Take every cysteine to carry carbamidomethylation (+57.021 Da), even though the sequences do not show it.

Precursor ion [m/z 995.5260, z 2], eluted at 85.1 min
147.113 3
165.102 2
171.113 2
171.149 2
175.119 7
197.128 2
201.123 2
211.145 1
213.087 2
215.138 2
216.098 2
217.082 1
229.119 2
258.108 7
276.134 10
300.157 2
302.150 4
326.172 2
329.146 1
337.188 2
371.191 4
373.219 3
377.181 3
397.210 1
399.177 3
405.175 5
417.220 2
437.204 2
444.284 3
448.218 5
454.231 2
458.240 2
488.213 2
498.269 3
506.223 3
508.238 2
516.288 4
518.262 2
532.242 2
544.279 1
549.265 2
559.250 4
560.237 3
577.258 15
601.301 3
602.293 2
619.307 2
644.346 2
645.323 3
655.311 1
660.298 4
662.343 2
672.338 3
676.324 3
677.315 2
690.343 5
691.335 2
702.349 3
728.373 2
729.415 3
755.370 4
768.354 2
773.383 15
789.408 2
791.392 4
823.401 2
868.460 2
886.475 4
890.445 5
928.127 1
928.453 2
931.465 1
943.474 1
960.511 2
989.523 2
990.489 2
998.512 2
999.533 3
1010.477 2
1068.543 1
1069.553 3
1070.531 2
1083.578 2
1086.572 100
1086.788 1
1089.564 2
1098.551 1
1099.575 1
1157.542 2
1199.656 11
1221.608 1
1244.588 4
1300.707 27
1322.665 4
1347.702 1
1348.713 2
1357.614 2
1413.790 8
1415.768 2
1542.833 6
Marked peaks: 175.119: y(1) +R, 417.220: y(4) +AGN, 676.324: y(6) +VC, 789.408: y(7) +L, 890.445: y(8) +T, 989.523: y(9) +V, 1086.572: y(10) +P, 1199.656: y(11) +I, 1300.707: y(12) +T, 1542.833: y(14) +EI, 448.218: b(4), 577.258: b(5) +E, 690.343: b(6) +I, 791.392: b(7) +T, 1413.790: b(13), 1069.553: y(10)-NH3, 302.150: b(3)-H2O, 559.250: b(5)-H2O, 560.237: b(5)-NH3, 672.338: b(6)-H2O, 773.383: b(7)-H2O, 886.475: b(8)-H2O, 1083.578: b(10)-NH3, 549.265: a(5), 197.128: int. PV, 201.123: int. VT, 211.145: int. IP, 215.138: int. IT, 258.108: int. QE, 276.134: int. FQ, 371.191: int. QEI, 377.181: int. TFQ, 405.175: int. FQE, 506.223: int. TFQE, 518.262: int. FQEI
Putative peptide: ATFQEITIPVTLVCAGNR
ID confidence: very strong, 99%
Modified residues: only the fixed ones; Formula: C87H144N24O27S; Calculated monoisotopic mass: 1989.0353 Da; Precursor error: +1.1 ppm; Protein: NAD(P)H-Nitrate reductase (Nia, D8LQI2); Order not shown by the fragments: A1-Q4, A15-N17

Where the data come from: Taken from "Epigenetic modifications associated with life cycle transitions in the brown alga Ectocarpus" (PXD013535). Biological source: Ectocarpus siliculosus. The sample: strain: Ec32; material: histones from isolated nuclei; extract: acid-extracted histones, SDS-PAGE gel band, protease digest. Digestion of the proteins employed trypsin. Mass spectrometer: Q Exactive HF-X. Fragmentation method: HCD.